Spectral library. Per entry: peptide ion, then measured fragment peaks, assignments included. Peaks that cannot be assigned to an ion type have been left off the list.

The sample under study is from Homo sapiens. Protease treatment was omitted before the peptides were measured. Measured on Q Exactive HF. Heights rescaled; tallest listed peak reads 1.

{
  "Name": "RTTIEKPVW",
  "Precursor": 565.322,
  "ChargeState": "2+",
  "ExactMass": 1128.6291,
  "masses": [84.045,84.081,86.097,101.108,102.055,159.091,205.097,304.165,325.222,401.216,404.736,413.743,463.276,472.285,556.810,573.332,601.327,602.341,711.415,712.404,729.424,855.469,925.547],
  "heights": [0.21,0.89,0.84,0.07,0.17,0.10,0.25,0.11,0.15,0.26,0.09,0.40,0.48,0.16,0.07,0.05,0.42,0.06,0.07,0.12,1.00,0.06,0.07],
  "assignment": ["imm. E-18","imm. K-17","imm. L/I","imm. K","imm. E","imm. W","y(1)","y(2)","internal KPV","y(3)","b(7)-18^2+","b(7)^2+","b(8)^2+","b(4)","prec-17^2+","a(5)","b(5)","b(5) M+1","b(6)-18","b(6)-17","b(6)","y(7)-17","b(8)"]
}
Probability correct: 0.99